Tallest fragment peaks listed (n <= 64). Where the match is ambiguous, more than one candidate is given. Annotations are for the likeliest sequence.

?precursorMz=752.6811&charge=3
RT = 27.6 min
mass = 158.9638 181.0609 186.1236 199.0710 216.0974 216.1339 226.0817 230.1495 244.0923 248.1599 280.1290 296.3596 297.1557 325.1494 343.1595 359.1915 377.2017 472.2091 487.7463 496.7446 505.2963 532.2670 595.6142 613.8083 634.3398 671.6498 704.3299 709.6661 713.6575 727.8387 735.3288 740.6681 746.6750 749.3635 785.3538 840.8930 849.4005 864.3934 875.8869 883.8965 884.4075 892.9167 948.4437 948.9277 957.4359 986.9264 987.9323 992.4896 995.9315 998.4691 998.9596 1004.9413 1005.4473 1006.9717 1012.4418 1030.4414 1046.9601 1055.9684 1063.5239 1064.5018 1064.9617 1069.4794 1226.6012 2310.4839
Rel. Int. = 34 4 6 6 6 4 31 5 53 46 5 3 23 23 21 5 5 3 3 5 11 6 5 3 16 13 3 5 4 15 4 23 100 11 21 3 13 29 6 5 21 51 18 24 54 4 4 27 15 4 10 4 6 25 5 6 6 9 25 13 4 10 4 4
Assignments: 248.1599 y2; 377.2017 y3; 505.2963 y4; 634.3398 y5; 749.3635 y6; 864.3934 y7; 992.4896 y8; 496.7446 y8++; 1063.5239 y9; 532.2670 y9++; 727.8387 y12++; 785.3538 y13++; 849.4005 y14++; 892.9167 y15++; 957.4359 y16++; 1006.9717 y17++; 671.6498 y17+++; 709.6661 y18+++; 244.0923 b2; 343.1595 b3; 1030.4414 b9; 1004.9413 b17++; 230.1495 y2-H2O; 359.1915 y3-H2O; 487.7463 y8-H2O++; 840.8930 y14-NH3++; 884.4075 y15-NH3++; 948.9277 y16-NH3++; 226.0817 b2-H2O; 325.1494 b3-H2O; 995.9315 b17-H2O++; 216.0974 a2; 746.6750 p-H2O+++; 216.1339 internal-SK; 1005.4473 b17++ isotope
Shortlist:
1. ENVESKDNNYAKDDEKETK | 99%
Chemical formula: C92H146N26O40
Theoretical neutral mass: 2255.0190 Da
Share of listed intensity explained: 75%
Bond coverage: 16 of 18
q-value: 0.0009
Stretches of unproven order: T18-K19

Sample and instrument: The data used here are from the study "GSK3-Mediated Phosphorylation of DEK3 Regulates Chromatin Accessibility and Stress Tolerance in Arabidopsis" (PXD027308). The sample was sourced from Arabidopsis thaliana. Sample details: material: seedling nuclei; time: 10 days old; genotype: DEK3 T313D-GFP (phospho-mimic); treatment: GFP immunoprecipitation; extract: anti-GFP pull-down of cross-linked nuclear extract. Peptides were generated by digestion with trypsin. Acquired on Q Exactive with HCD.